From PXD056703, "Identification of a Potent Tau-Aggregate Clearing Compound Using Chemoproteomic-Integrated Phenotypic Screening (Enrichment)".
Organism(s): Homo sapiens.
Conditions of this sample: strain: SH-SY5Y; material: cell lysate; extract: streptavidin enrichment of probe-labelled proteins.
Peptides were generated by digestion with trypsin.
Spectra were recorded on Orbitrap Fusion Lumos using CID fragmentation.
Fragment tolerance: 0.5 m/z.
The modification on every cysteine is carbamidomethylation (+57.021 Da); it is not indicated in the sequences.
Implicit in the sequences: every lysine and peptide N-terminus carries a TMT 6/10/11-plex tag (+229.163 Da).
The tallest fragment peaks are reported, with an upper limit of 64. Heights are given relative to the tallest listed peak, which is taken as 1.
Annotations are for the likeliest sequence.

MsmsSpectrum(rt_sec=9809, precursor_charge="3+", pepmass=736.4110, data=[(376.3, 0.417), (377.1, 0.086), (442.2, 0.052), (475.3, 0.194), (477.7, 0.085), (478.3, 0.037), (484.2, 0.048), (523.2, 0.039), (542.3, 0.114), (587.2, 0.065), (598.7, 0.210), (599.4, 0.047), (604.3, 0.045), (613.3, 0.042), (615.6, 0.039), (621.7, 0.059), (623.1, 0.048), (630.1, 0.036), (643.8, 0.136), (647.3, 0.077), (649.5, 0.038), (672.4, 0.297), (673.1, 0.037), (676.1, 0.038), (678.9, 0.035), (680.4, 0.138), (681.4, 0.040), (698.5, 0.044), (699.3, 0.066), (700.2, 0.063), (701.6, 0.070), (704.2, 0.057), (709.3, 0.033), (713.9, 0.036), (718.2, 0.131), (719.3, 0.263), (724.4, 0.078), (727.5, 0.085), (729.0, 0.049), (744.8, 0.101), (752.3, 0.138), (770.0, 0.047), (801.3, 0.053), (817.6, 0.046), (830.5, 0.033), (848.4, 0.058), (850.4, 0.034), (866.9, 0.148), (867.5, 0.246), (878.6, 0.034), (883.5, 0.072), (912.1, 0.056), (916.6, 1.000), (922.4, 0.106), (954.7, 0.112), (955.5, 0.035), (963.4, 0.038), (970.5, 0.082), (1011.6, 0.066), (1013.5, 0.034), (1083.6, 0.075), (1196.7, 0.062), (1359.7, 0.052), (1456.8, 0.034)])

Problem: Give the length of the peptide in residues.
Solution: Residues: 15.

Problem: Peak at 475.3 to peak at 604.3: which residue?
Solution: Peak-to-peak difference 129.0; matches glutamate (E), residue mass 129.0.

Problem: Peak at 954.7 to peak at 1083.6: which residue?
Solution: The residue mass of glutamate (E) is 129.0, which matches the gap of 128.9.

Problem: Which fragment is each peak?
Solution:
  376.3 y1 +K
  475.3 y2 +V
  604.3 y3 +E
  848.4 y5 +ED
  1011.6 y6 +Y
  699.3 b4
  883.5 b6 +AL
  954.7 b7 +A
  477.7 b7 2+
  1083.6 b8 +E
  542.3 b8 2+
  1196.7 b9 +L
  598.7 b9 2+
  1359.7 b10 +Y
  680.4 b10 2+
  744.8 b11 2+ +E
  916.6 b14 2+ +DEV
  830.5 y5-H2O
  719.3 y4 or y10 2+
  377.1 y1 isotope
  955.5 b7 isotope

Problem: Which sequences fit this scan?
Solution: DLQLALAELYEDEVK, 99%

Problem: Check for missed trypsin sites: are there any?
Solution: Count: 0.

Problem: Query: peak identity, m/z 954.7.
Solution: The signal at m/z 954.7 corresponds to b7, namely the first 7 residues (DLQLALA), charge 1+.

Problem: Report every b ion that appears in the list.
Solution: b4, b6, b7, b8, b9, b10, b11 and b14.

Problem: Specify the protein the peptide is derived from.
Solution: UBX domain-containing protein 2B (UBXN2B, Q14CS0), residues 26 to 40.